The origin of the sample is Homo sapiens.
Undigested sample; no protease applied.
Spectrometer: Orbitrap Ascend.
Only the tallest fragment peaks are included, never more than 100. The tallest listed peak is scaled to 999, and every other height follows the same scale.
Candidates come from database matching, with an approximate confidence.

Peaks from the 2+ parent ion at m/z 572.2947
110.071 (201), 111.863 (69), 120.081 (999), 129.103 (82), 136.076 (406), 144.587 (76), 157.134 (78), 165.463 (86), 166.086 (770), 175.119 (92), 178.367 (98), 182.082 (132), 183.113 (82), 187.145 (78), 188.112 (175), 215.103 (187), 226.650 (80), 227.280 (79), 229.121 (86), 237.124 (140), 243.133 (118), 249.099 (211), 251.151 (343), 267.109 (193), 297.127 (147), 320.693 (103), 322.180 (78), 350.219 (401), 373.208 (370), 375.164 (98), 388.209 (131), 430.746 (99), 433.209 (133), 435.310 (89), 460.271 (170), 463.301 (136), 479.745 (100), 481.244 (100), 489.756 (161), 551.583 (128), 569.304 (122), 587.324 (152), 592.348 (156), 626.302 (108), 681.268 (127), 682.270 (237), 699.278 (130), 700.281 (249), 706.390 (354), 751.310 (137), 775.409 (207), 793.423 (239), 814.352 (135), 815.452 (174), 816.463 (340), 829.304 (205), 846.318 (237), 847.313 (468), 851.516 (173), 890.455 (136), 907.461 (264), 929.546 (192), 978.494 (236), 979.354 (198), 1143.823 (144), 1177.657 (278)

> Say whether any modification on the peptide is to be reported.
The answer is no.

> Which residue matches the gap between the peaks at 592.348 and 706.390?
The residue mass of asparagine (N) is 114.043, which matches the gap of 114.042.

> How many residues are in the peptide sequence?
Residue count: 10.

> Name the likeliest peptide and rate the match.
LHVIENSNAF
Chance of being right: 99%

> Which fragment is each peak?
110.07 Imm-H, 120.08 Imm-F, 166.09 y1+, 237.12 y2+, 251.15 b2+, 350.22 b3+, 388.21 b7-H2O++, 435.31 a4+, 463.30 b4+, 481.24 b9-NH3++, 489.76 b9++, 592.35 b5+, 706.39 b6+, 775.41 b7-H2O+, 793.42 b7+, 907.46 b8+, 978.49 b9+

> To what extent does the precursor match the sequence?
m/z calculated: 572.2933. Resulting error: +2.5 ppm.

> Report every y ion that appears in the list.
y1 and y2.

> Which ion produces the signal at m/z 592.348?
That's b5+ at m/z 592.348, in other words the first 5 residues (LHVIE), charge 1+.

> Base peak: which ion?
m/z 120.081 is identified as Imm-F, representing the immonium ion of phenylalanine.